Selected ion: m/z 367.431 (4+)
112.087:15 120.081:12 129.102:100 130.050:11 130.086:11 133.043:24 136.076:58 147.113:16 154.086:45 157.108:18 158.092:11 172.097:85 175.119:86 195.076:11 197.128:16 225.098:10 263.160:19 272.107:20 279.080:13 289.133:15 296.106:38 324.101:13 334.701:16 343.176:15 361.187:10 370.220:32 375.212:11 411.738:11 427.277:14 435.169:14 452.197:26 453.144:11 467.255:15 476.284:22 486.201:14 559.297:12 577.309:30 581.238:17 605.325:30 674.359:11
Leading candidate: KC[+57.0215]YEM[+15.9949]ASHLRR
Chance of being right: 0.99
Mods: carbamidomethylation on C2 and oxidation on M5
Elemental formula: C60H99N21O18S2
Share of listed intensity explained: 39%
Cleavages seen: 6 of 10
Source protein: Profilin-1 (PFN1, P07737)
Organism: Homo sapiens
Measured neutral mass: 1465.695 Da
Interpreted peaks: y1 at 175.119; immonium Y at 136.076; y6^2 at 370.220; b3 at 452.197; immonium C(cam) at 133.043; b2-NH3 at 272.107; y1-H2O at 157.108; b4 at 581.238; y5^2 at 334.701; immonium R-NH3 at 112.087; b2 at 289.133; y3-NH3 at 427.277; b3-NH3 at 435.169; y1-NH3 at 158.092; internal C[+57.0215]YE at 453.144

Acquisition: Biological source: Homo sapiens. Sample details: clinical group: histologically normal; time: adult; material: rectum; extract: basic reversed-phase peptide fractionation; method: basic reversed-phase fractionation, LTQ Orbitrap Elite; fraction: 16. Digestion enzyme: trypsin. Precursors were fragmented using HCD.